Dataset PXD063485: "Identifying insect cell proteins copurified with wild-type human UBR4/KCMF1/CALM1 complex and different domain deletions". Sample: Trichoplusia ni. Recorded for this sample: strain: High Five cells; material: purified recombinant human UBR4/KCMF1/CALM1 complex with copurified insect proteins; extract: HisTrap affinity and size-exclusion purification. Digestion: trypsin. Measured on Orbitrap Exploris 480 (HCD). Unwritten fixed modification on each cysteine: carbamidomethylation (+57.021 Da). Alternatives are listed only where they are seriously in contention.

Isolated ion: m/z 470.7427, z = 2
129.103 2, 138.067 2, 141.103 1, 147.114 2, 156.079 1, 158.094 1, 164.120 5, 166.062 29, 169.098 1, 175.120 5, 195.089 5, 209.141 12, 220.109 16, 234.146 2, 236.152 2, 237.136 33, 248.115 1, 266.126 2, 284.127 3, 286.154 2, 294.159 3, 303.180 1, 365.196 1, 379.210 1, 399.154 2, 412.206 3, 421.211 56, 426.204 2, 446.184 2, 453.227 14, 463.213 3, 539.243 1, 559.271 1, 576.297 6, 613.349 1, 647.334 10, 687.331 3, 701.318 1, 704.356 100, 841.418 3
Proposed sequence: VHGALCQR
Posterior probability: 0.99
PTMs: only the fixed ones; Elemental formula: C38H65N15O11S; Precursor error: -0.0 ppm; Observed mass: 939.471 Da; Order not shown by the fragments: none
Matched peaks: y1 175.120 | y2 303.180 | y3 463.213 | y4 576.297 | y5 647.334 | y6 704.356 | y7 841.418 | y7++ 421.211 | b2 237.136 | b3 294.159 | b4 365.196 | y1-NH3 158.094 | y2-NH3 286.154 | y3-NH3 446.184 | y4-NH3 559.271 | y6-NH3 687.331 | a2 209.141 | internal-HG 195.089 | internal-HGA 266.126 | internal-HGAL 379.210